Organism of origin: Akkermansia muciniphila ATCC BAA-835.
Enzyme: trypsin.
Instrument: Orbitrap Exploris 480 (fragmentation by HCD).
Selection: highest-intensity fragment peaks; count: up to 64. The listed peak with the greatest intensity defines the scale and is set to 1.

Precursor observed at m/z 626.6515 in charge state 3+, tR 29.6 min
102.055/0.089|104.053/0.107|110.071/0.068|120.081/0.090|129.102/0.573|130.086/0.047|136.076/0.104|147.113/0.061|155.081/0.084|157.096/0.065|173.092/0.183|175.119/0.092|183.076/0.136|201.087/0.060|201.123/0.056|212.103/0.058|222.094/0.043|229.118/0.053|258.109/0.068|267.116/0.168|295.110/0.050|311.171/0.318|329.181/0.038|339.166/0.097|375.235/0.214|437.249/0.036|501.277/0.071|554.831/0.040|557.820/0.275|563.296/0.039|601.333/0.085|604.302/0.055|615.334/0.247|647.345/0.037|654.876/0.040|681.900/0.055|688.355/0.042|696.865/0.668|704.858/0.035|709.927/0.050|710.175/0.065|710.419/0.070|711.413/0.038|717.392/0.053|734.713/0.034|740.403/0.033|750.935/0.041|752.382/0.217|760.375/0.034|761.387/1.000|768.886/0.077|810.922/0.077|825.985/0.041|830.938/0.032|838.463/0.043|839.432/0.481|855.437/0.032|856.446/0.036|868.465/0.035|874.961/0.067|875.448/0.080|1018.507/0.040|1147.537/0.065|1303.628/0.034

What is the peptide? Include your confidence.
EAGVEYDLQRINDISR
Chance of being right: 99%

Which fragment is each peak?
102.055 -> a1+, 129.102 -> int. GV-CO, 136.076 -> imm(Y), 157.096 -> int. GV, 173.092 -> a2+, 175.119 -> y1+, 183.076 -> b2-H2O+, 201.087 -> b2+, 201.123 -> int. IS, 229.118 -> int. VE, 258.109 -> b3+, 339.166 -> b4-H2O+, 375.235 -> y3+, 437.249 -> y7++, 501.277 -> y8++, 557.820 -> y9++, 604.302 -> y5+, 615.334 -> y10++, 688.355 -> y11-NH3++, 696.865 -> y11++, 717.392 -> y6+, 752.382 -> y12-H2O++, 761.387 -> y12++, 810.922 -> y13++, 839.432 -> y14++

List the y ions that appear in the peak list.
y1, y3, y5, y6, y7, y8, y9, y10, y11, y12, y13 and y14.